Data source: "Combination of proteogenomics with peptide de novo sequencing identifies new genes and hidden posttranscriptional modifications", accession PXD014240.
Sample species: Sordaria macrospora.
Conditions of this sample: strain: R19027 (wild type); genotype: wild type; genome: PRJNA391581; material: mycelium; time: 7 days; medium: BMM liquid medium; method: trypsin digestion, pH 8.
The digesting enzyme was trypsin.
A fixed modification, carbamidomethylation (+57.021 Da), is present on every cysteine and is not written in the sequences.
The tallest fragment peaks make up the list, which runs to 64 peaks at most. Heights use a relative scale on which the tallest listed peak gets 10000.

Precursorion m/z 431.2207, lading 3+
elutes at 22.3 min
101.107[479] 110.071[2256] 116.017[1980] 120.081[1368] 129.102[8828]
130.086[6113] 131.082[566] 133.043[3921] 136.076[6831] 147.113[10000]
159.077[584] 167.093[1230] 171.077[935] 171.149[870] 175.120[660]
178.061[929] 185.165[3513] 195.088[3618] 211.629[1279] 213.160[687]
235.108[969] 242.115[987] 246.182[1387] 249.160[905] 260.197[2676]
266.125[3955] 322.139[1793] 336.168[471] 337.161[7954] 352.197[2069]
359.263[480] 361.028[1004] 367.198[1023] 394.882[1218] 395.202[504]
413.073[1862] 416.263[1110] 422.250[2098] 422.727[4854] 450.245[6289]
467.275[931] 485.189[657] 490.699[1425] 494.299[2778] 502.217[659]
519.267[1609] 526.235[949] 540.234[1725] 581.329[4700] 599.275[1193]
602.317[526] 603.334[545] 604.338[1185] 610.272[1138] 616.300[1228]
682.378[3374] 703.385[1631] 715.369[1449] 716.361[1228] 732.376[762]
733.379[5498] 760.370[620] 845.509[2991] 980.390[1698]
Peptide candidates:
#1 GHAALCTSAYLK [99%]
PTMs: only the fixed ones
Bonds covered: 9 of 11
Protein's organism: Sordaria macrospora
Measured neutral mass: 1290.640 Da
Order taken from the database: G1-H2, A9-Y10
Fragment ions:
ion	m/z
imm. K	101.107
imm. H	110.071
y_1-H2O	129.102
y_1-NH3	130.086
internal SA-CO	131.082
imm. C(cam)	133.043
imm. Y	136.076
y_1	147.113
internal SA	159.077
a_2	167.093
b_2	195.088
internal AY	235.108
y_2	260.197
b_3	266.125
internal SAY	322.139
b_4	337.161
a_5	422.250
b_5	450.245
y_4	494.299
y_5	581.329
b_6	610.272
y_6	682.378